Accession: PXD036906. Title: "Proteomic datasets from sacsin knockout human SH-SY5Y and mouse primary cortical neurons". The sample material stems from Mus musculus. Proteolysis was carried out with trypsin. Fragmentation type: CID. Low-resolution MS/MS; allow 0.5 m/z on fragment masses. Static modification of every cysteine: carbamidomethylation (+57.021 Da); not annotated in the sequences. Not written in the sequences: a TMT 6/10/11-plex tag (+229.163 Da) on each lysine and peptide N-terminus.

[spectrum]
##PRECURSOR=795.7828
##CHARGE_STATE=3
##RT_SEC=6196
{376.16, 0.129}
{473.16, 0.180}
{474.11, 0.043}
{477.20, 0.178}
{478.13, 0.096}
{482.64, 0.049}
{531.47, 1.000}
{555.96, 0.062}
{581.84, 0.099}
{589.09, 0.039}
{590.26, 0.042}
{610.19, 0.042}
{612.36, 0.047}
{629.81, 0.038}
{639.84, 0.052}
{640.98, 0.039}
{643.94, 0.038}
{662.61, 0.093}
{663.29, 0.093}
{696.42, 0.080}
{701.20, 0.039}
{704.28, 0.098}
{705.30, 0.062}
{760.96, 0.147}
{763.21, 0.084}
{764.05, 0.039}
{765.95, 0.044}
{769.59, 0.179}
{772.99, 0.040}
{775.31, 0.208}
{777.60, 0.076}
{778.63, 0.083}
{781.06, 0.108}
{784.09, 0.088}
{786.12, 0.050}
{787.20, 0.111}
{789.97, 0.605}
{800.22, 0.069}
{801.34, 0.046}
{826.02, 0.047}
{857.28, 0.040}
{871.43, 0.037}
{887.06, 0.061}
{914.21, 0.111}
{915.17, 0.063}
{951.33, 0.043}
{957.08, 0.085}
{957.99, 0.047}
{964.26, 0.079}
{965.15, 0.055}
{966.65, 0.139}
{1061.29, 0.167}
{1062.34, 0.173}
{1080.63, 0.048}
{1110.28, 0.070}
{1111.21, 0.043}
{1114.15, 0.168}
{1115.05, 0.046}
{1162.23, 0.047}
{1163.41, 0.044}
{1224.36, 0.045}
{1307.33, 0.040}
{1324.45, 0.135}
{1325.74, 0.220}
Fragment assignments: 376.16: y1, 473.16: y2, 474.11: y2 iso1, 482.64: y6 2+, 531.47: y7 2+, 581.84: y8 2+, 610.19: y3, 612.36: b10 2+, 663.29: b11 2+, 701.20: b4, 789.97: parent-H2O 3+, 800.22: b5, 801.34: b5 iso1, 857.28: b6, 871.43: y15 2+, 914.21: b7, 915.17: b7 iso1, 957.08: b16 2+, 964.26: y6, 965.15: y6 iso1, 1061.29: y7, 1110.28: b9, 1111.21: b9 iso1, 1324.45: b11
Proposed sequence: DWLGVGGPVLTPPQEHPK
Conf.: 0.99
Modified residues: only the fixed ones
Intensity explained: 50%
Bond coverage: 12 of 17
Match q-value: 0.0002
Stretches of unproven order: D1-L3, P8-V9, P13-E15